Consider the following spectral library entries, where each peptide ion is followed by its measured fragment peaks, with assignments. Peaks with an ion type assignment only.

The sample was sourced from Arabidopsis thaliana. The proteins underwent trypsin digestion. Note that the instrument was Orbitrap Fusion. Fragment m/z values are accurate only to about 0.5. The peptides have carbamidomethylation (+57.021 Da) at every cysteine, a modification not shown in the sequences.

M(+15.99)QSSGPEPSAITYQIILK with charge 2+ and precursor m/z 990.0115
> 276.15,64 b2
> 373.27,26 y3
> 597.45,25 y5-NH3
> 614.50,28 y5
> 624.05,36 y11^2
> 733.38,30 b7
> 777.49,41 y6
> 878.59,75 y7
> 1101.63,35 b11
> 1246.74,100 y11
> 1247.72,68 y11 13C
> 1529.86,38 y14
> 1530.77,23 y14 13C
How sure: 99%

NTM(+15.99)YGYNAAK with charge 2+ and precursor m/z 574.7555
> 129.14,27 y1-H2O
> 136.10,16 immonium Y
> 147.04,32 y1
> 188.10,23 a2
> 216.16,15 b2
> 218.14,19 y2
> 289.17,21 y3
> 335.24,15 a3
> 403.16,29 y4
> 565.69,21 precursor-H2O^2
> 623.24,62 y6
> 786.36,100 y7
> 787.47,37 y7 13C
> 933.47,38 y8
How sure: 99%

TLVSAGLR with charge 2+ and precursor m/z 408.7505
> 158.10,4 y1-NH3
> 175.07,11 y1
> 187.09,85 a2
> 215.08,20 b2
> 271.17,3 y2-NH3
> 288.17,2 y2
> 328.24,10 y3-NH3
> 345.18,6 y3
> 399.24,3 y4-NH3
> 416.27,12 y4
> 417.25,1 y4 13C
> 503.30,60 y5
> 504.28,11 y5 13C
> 585.39,5 y6-NH3
> 602.34,100 y6
> 603.34,27 y6 13C
How sure: 99%

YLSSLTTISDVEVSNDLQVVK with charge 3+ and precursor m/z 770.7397
> 130.08,10 y1-NH3
> 136.12,20 immonium Y
> 147.16,15 y1
> 246.13,9 y2
> 249.11,31 a2
> 277.17,18 b2
> 345.21,15 y3
> 456.30,9 y4-NH3
> 473.26,24 y4
> 564.31,8 b5
> 586.39,17 y5
> 647.31,8 b6-H2O
> 701.43,15 y6
> 748.31,22 b14^2 or b7-H2O
> 766.44,12 b7
> 815.49,30 y7
> 816.46,18 y7 13C
> 861.52,15 b8-H2O
> 862.52,8 b8-H2O 13C
> 879.54,9 b8
> 885.47,12 y8-NH3
> 886.50,9 y8-NH3 13C
> 902.52,100 y8
> 903.49,39 y8 13C
> 984.58,9 y9-NH3
> 1001.58,54 y9
> 1002.51,20 y9 13C
> 1063.55,11 b10-H2O
> 1081.51,18 b10
> 1082.48,9 b10 13C
> 1130.54,39 y10
> 1131.56,22 y10 13C
> 1229.61,8 y11
> 1431.62,10 y13
How sure: 99%

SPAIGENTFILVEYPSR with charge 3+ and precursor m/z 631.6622
> 175.08,16 y1
> 185.14,18 b2
> 342.24,27 y3-NH3
> 359.22,40 y3
> 522.30,69 y4
> 523.19,21 y4 13C
> 651.26,89 y5
> 652.27,40 y5 13C
> 750.39,100 y6
> 751.33,31 y6 13C
> 752.35,36 b8-H2O
> 753.38,20 b8-H2O 13C
> 770.38,30 b8
> 771.48,17 b8 13C
> 863.47,87 y7
> 864.44,50 y7 13C
> 917.47,36 b9
> 918.45,17 b9 13C
> 976.52,39 y8
> 977.56,17 y8 13C
> 1012.57,15 b10-H2O
> 1030.57,26 b10
How sure: 99%